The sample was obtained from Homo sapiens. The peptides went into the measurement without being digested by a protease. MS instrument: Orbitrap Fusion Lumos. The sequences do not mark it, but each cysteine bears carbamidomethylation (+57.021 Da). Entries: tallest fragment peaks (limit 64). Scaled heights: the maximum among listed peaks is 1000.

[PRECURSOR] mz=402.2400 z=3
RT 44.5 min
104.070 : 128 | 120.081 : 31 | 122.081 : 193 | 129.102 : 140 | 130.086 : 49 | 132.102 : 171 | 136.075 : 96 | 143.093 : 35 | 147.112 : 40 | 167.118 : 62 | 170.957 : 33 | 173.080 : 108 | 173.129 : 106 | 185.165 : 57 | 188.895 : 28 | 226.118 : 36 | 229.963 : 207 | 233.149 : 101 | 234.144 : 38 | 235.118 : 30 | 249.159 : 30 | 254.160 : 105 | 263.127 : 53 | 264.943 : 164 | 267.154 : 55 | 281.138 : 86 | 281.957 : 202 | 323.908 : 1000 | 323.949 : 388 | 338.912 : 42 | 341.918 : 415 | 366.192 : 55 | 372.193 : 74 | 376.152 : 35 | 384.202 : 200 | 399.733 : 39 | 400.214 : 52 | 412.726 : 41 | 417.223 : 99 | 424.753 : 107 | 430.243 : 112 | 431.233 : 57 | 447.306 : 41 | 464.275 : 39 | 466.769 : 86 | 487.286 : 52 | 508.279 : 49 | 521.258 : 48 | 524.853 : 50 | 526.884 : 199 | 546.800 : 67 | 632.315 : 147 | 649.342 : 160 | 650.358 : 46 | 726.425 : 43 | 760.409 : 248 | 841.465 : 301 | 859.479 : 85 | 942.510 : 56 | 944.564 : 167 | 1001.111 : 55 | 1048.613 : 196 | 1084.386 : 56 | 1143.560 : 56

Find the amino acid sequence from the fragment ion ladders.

The 3+ precursor at m/z 402.2400 corresponds to a neutral mass of 1203.698 Da.

With water plus a proton (19.018) as the starting point, the y ladder from the C-terminus reads:
y1 132.102: +113.084 = L/I
y2 233.149: +101.047 = T
y(n) 1048.613: +815.464 = residues not identified by this step
Interval from the last y ion to the full peptide (MH+): 156.09 = R

Series: b; read from: N-terminus; start: a proton (1.007):
b2 254.160: +253.153 = a gap, perhaps P + R
b3 417.223: +163.063 = Y
b5 632.315: +215.092 = a gap, perhaps N + T, or Q + S
b6 760.409: +128.094 = K
b7 859.479: +99.070 = V
Step from the final b ion to the whole peptide (MH+ - H2O): 327.22 = residues not identified by this step

Across the two ladders, b 254.160 to the complement of y 1048.613: 97.06 = P
Across the two ladders, b 859.479 to the complement of y 233.149: 113.08 = L/I

What the steps support is RPY(215.092 Da)KVLTL; they leave the rest open. Each L may be isoleucine.

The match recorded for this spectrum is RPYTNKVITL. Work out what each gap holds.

TN weighs 215.091, for the gap of 215.092.
The whole peptide comes to 1203.698 Da, against 1203.698 measured.

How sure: 0.99
Ions assigned: y1 (132.10), imm(Y) (136.08), y2 (233.15), b2 (254.16), b6-NH3 2+ (372.19), b3 (417.22), b7 2+ (430.24), b5 (632.32), b6 (760.41), b7-H2O (841.47), b7 (859.48), y9 (1048.61)